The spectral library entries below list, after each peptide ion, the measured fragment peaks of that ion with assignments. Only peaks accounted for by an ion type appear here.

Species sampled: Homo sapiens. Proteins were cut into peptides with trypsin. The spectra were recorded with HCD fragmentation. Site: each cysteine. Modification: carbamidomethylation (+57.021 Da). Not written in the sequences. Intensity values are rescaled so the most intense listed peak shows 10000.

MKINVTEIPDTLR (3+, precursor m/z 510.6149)
158.092   151 "y1-NH3"
175.118   1404 "y1"
185.091   394 "int(PD-CO)"
187.143   212 "int(TL-CO)"
197.128   202 "int(TL-H2O)"
203.102   213 "int(TE-CO)"
213.086   639 "int(PD)"
214.117   144 "int(NV)"
215.138   270 "int(TL)"
228.133   336 "int(IN)"
231.096   476 "int(TE)"
260.142   270 "b2"
288.202   183 "y2"
292.162   443 "y5-H2O 2+"
296.123   138 "int(PDT-H2O)"
301.168   4072 "y5 2+"
314.133   378 "int(PDT)"
327.201   223 "int(INV)"
373.224   202 "b3"
389.249   4167 "y3"
400.206   141 "b7-NH3 2+"
486.263   257 "y4-H2O"
487.253   281 "y4-NH3"
504.275   2886 "y4"
569.309   154 "b5-NH3"
570.306   209 "y10-H2O 2+"
583.321   268 "y5-H2O"
584.303   490 "y5-NH3"
586.336   543 "b5"
601.328   10000 "y5"
687.381   161 "b6"
714.408   576 "y6"
798.417   249 "b7-H2O"
799.396   299 "b7-NH3"
816.425   1349 "b7"
843.456   319 "y7"
Estimated probability: 98%